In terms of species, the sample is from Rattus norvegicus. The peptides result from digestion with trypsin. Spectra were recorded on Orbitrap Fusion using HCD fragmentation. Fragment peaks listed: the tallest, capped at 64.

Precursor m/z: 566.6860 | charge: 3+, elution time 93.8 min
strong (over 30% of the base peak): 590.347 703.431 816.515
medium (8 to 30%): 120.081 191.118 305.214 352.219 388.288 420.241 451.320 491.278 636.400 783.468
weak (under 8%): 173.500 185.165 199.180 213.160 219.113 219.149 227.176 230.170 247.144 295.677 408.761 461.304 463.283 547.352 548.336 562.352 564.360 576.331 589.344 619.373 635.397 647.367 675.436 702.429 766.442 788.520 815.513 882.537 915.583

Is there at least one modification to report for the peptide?
Yes, modified as follows: a TMTpro tag on the N-terminus and a TMTpro tag on K10.

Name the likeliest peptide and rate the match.
[TMTpro]-DAVLLVFANK[TMTpro]
Probability: 99%

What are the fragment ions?
120.08	imm. F
185.17	int VL-CO
191.12	int FA-CO
199.18	int LL-CO
213.16	int VL
219.11	int FA
219.15	int VF-CO
227.18	int LL
247.14	int VF
305.21	whole tag
420.24	b1
451.32	y1
463.28	a2
491.28	b2
547.35	y2-H2O
548.34	y2-NH3
562.35	a3
590.35	b3
619.37	y3-NH3
636.40	y3
675.44	a4
703.43	b4
766.44	y4-NH3
783.47	y4
788.52	a5
816.52	b5
882.54	y5
915.58	b6

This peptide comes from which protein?
ADP-ribosylation factor 1 (Arf1, P84079), residues 118 to 127; the same sequence is also encoded elsewhere (other genes: 3).